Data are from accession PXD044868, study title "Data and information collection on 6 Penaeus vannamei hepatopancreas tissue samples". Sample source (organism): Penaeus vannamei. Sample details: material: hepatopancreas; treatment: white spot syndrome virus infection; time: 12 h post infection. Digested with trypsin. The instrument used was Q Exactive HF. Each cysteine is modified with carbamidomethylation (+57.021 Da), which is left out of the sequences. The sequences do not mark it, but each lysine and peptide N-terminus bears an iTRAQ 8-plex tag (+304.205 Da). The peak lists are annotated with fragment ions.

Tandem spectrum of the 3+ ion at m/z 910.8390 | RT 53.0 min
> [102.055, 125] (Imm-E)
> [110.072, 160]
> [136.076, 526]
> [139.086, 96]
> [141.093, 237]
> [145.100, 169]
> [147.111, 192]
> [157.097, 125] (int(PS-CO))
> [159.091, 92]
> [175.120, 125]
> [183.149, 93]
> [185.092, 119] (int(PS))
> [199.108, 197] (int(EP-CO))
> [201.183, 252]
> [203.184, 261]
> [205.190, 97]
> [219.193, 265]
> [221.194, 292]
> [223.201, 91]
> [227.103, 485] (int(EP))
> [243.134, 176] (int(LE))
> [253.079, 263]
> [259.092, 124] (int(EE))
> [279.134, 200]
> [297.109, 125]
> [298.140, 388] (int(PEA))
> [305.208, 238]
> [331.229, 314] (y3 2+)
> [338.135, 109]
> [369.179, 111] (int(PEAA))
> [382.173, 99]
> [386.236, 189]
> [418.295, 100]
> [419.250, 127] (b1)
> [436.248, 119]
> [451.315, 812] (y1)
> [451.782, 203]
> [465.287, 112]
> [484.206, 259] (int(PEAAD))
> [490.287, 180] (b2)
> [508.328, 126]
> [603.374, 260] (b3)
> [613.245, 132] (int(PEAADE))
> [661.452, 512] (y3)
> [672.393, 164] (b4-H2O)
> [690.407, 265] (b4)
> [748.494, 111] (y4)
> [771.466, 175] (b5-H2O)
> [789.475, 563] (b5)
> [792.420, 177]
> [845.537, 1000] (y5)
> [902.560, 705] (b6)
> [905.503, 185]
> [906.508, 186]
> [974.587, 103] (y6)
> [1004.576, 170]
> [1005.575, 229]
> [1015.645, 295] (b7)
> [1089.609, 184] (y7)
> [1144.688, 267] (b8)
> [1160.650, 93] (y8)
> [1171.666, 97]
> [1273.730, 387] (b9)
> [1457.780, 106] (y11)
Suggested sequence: NALSVILEEPEAADEPSPLK (99%)
Modified residues: only the fixed ones
Formula: C107[13C]14H200N28[15N]2O40
Theoretical neutral mass: 2729.4949 Da
Precursor error: +0.1 ppm
Backbone bonds with an ion: 16 of 19
Taxon: Penaeus vannamei
Precursor neutral mass: 2729.495 Da
Termini: one end was not made by the enzyme
Stretches of unproven order: P10-A12, P18-L19